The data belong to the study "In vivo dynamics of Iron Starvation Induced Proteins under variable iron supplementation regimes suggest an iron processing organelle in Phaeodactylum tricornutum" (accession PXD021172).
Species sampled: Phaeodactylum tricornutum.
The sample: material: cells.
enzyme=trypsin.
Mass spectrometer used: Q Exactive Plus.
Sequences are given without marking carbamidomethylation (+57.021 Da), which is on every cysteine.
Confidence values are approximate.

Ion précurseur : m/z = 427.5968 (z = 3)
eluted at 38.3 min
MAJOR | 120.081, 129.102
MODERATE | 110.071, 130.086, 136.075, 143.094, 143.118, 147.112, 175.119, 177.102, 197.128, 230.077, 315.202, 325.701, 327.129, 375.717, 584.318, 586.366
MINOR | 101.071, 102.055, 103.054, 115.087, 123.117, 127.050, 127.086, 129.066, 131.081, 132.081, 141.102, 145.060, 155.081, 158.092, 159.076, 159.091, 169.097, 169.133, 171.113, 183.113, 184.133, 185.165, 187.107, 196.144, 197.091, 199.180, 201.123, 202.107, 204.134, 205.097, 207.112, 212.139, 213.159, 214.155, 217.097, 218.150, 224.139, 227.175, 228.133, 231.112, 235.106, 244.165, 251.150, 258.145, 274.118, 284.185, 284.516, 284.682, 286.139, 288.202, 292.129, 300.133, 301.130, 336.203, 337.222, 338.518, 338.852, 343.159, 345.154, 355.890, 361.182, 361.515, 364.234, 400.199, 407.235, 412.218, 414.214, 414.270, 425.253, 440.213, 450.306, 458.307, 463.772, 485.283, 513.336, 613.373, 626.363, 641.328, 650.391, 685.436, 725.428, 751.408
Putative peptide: QILLYHVVPAK
Probability correct: 0.99
Mods: none | Molecular formula: C62H101N15O14 | Calculated mass: 1279.7652 Da | Share of listed intensity explained: 35% | Bond coverage: 8 of 10 | Protein: FAS1 domain-containing protein (PHATRDRAFT_14646, B7G5P5) | Position in protein: 66-76 | Organism: Phaeodactylum tricornutum | Order not shown by the fragments: Q1-L3
Fragment matches:
147.112  y1
218.150  y2
315.202  y3
414.270  y4
513.336  y5
650.391  y6
325.701  y6²⁺
407.235  y7²⁺
463.772  y8²⁺
129.102  y1-H2O
130.086  y1-NH3
201.123  y2-NH3
224.139  b2-H2O
337.222  b3-H2O
450.306  b4-H2O
613.373  b5-H2O
751.408  b6-NH3
375.717  b6-H2O²⁺
425.253  b7-H2O²⁺
101.071  a1
214.155  a2
336.203  int. HVV
400.199  int. YHV
414.214  int. LYH
110.071  imm. H
136.075  imm. Y